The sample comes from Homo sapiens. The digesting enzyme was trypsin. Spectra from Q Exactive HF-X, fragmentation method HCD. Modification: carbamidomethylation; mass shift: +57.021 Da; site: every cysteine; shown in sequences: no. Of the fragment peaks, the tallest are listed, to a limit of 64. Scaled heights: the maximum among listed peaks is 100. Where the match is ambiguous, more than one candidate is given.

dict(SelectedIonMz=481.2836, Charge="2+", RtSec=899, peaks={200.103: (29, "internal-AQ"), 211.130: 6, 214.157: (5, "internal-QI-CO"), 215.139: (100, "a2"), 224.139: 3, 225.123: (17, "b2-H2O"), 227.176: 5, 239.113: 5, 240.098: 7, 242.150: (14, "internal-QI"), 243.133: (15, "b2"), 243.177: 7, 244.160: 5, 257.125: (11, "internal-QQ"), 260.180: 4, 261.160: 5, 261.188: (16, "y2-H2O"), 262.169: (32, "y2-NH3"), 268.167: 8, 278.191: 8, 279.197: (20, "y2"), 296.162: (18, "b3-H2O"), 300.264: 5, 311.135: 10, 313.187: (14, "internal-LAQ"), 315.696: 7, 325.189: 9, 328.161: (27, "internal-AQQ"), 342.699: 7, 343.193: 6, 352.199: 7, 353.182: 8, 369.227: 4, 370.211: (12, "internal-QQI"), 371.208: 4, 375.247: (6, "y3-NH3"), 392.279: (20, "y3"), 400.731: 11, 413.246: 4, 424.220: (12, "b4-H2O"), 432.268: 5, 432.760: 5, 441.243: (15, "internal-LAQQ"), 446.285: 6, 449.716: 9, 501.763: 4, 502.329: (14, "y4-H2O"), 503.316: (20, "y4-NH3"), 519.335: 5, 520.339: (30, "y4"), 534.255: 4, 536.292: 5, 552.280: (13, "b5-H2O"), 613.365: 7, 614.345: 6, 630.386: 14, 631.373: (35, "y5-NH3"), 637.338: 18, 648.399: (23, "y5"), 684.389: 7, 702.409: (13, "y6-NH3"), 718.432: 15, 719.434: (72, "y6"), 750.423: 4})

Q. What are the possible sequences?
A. ELAQQIQK[+4.0251] (99%)